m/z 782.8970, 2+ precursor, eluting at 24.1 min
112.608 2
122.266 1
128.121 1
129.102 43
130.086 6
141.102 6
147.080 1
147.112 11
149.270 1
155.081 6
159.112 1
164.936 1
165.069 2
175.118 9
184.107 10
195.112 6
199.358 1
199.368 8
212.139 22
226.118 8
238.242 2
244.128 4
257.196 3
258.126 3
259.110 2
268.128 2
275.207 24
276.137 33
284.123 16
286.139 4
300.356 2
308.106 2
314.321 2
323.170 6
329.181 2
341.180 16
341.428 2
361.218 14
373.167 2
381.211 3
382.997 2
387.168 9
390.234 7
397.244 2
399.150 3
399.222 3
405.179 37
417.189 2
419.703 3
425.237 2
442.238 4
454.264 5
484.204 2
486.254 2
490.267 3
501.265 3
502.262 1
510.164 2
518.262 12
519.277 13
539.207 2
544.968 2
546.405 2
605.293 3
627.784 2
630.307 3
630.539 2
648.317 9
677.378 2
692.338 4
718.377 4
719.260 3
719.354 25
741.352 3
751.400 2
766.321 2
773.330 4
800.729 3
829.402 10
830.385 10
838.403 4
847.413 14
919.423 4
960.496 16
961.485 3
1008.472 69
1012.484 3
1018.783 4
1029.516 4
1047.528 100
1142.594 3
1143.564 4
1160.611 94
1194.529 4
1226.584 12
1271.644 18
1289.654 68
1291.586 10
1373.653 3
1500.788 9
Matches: {"M(+15.99)KEISLQAEEDKK": "99%"}
Mods: oxidation on M1
Formula: C65H113N17O25S
Calculated mass: 1563.7814 Da
Explained intensity: 69%
Cleavages seen: 11 of 12
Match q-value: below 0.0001
Precursor neutral mass: 1563.779 Da
Residues whose order the peaks leave open: M1-K2
Explained peaks: 129.102 y1-18 | 130.086 y1-17 | 147.112 y1 | 212.139 b2-64 | 244.128 int(DK) | 257.196 y2-18 | 258.126 b2-18 | 259.110 b2-17 | 275.207 y2 | 276.137 b2 | 329.181 int(SLQ) | 341.180 b3-64 | 387.168 b3-18 | 390.234 y3 | 405.179 b3 | 454.264 b4-64 | 490.267 a4 | 501.265 y4-18 | 518.262 b4 | 519.277 y4 | 605.293 b5 | 630.307 y5-18 | 648.317 y5 | 718.377 b6 | 719.354 y6 | 829.402 b7-17 | 830.385 y7-17 | 847.413 y7 | 960.496 y8 | 1029.516 y9-18 | 1047.528 y9 | 1142.594 y10-18 | 1160.611 y10 | 1226.584 b11-64 | 1271.644 y11-18 | 1289.654 y11

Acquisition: Organism of origin: Schistosoma mansoni. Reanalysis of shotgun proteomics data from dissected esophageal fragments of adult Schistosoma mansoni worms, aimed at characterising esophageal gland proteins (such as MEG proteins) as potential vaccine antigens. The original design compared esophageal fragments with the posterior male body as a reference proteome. Conditions of this sample: material: esophageal fragment of adult worm; time: adult, 45 days after mouse infection. The protease here was trypsin. Measured on Q Exactive HF.